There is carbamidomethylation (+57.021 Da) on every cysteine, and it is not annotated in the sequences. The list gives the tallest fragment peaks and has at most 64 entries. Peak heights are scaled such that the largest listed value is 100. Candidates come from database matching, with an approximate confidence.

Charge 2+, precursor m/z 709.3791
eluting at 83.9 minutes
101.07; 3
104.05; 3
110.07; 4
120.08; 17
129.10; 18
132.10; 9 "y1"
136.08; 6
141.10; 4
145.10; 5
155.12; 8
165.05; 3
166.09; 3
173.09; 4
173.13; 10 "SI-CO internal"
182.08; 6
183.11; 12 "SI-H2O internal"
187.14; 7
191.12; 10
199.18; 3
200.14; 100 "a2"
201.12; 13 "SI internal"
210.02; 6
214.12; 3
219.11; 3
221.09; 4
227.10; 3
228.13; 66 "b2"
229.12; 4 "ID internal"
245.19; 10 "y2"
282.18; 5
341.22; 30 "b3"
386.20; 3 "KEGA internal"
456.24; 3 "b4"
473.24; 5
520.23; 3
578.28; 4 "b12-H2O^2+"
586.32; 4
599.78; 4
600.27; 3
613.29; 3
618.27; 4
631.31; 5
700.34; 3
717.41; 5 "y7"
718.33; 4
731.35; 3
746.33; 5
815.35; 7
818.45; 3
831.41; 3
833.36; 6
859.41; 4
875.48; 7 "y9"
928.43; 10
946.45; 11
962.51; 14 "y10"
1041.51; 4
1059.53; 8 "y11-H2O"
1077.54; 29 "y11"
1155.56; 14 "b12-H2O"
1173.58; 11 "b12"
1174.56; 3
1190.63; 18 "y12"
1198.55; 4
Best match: NLIDSGTKEGASIL
Probability correct: 99%
Not ruled out: none
Modifications: none
Share of listed intensity explained: 62%
Backbone bonds with an ion: 7 of 13
Source protein: Methylmalonate-semialdehyde/malonate-semialdehyde dehydrogenase [acylating], mitochondrial (ALDH6A1, Q02252)
Location: 369-382
Taxon: Homo sapiens
Specificity: one end was not made by the enzyme

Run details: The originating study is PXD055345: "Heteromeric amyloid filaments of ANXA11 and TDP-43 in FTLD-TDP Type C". Sample organism: Homo sapiens. Proteins were subjected to digestion with chymotrypsin. Precursors were fragmented using HCD; instrument: Q Exactive Plus.